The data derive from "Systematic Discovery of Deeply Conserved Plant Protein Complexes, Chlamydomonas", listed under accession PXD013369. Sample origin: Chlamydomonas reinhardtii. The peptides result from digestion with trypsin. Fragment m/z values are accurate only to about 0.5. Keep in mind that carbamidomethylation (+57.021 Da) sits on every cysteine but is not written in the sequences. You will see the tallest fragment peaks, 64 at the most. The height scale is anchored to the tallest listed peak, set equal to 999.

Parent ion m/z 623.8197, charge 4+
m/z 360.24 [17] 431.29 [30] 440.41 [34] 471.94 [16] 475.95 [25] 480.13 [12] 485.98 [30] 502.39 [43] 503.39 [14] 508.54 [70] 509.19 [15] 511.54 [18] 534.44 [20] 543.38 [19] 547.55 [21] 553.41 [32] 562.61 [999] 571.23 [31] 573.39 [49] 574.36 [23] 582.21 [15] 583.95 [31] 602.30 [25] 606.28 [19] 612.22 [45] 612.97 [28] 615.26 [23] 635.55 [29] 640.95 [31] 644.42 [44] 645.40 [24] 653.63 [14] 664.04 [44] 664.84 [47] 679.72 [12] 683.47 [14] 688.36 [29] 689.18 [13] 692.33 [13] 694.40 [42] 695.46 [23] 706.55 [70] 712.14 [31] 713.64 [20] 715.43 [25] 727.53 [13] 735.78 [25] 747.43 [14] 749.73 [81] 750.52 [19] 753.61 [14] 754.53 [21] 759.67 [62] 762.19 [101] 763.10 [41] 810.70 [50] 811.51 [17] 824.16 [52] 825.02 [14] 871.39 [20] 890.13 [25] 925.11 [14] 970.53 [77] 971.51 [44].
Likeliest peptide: NGAAAAGDKDVPVGPSPAAMAAAAAAAAK
Match confidence: confident, 99%
Modified residues: none
Formula: C105H174N32O36S
Calculated monoisotopic mass: 2491.2489 Da
Precursor mass error: +0.3 ppm
Protein: Uncharacterized protein (CHLRE_17g712300v5, A0A2K3CPR2)
Residues whose order the peaks leave open: N1-D10, P12-V13, P15-M20, A25-K29
Fragment annotation:
431.29  y(5)
502.39  y(6)
503.39  y(6) 13C
573.39  y(7)
574.36  y(7) 13C
635.55  y(15)++
644.42  y(8)
645.40  y(8) 13C
664.04  y(16)++
715.43  y(9)
762.19  y(18)++
871.39  b(10)